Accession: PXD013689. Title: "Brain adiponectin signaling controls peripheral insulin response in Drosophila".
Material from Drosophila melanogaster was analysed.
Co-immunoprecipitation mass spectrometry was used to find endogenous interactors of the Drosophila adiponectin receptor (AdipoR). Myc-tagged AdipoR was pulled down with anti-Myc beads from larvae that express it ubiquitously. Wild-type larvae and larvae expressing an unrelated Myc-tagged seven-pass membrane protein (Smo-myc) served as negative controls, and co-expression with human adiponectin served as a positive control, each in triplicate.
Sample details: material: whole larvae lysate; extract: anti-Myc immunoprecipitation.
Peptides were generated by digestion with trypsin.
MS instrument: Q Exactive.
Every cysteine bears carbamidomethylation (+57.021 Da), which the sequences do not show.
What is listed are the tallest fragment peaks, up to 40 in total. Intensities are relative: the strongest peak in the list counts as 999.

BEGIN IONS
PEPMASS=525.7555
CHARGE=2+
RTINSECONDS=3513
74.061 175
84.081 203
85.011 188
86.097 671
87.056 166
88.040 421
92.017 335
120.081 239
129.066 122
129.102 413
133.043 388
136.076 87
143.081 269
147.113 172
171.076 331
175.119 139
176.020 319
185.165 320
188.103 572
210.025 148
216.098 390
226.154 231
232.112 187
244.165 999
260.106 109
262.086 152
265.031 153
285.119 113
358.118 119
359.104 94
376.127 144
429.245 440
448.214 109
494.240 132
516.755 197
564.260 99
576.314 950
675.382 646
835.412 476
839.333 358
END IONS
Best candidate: NTCVFGGAPK (prob. 0.99)
Modified residues: only the fixed ones; Formula: C45H71N13O14S; Calculated mass: 1049.4964 Da; Matched intensity: 63%; Cleavages seen: 6 of 9; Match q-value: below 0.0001; Observed mass: 1049.496 Da
Labelled peaks:
147.113 y1
244.165 y2
429.245 y5
576.314 y6
675.382 y7
835.412 y8
216.098 b2
376.127 b3
129.102 y1-H2O
226.154 y2-H2O
358.118 b3-H2O
359.104 b3-NH3
87.056 a1
188.103 a2
129.066 internal GA
232.112 internal CV-CO
260.106 internal CV
262.086 internal TC
74.061 immonium T
84.081 immonium K-NH3
120.081 immonium F
133.043 immonium C(cam)